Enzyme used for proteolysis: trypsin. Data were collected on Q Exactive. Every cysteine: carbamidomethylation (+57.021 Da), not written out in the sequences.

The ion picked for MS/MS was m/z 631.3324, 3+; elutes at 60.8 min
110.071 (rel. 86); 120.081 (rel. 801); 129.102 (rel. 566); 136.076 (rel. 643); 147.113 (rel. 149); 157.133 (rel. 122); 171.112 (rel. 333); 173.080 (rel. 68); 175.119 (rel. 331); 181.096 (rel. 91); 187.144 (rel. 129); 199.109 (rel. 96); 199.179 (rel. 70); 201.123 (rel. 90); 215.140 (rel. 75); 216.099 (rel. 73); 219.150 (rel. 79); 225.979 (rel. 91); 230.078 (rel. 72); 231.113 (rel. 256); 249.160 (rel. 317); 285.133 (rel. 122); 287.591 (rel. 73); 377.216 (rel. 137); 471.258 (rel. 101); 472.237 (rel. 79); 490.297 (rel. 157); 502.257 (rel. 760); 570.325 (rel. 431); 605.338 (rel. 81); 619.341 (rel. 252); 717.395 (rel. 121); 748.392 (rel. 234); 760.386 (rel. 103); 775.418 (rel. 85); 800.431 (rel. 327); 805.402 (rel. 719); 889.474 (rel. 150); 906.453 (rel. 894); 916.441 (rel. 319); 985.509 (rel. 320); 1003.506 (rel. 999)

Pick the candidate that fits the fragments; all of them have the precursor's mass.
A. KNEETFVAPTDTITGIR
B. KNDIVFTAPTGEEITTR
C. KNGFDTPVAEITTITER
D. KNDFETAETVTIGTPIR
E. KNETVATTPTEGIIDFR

B, i.e. KNDIVFTAPTGEEITTR.

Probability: 99%
Peaks accounted for:
120.081 Imm-F
171.112 int PT-CO
175.119 y1
181.096 int PT-H2O
187.144 int IT-CO
199.109 int PT
215.140 int IT
230.078 int ND
377.216 y3
471.258 b4
490.297 y4
502.257 y9++
570.325 b5
619.341 y5
717.395 b6
748.392 y6
800.431 b7-H2O
805.402 y7
889.474 b8
906.453 y8
1003.506 y9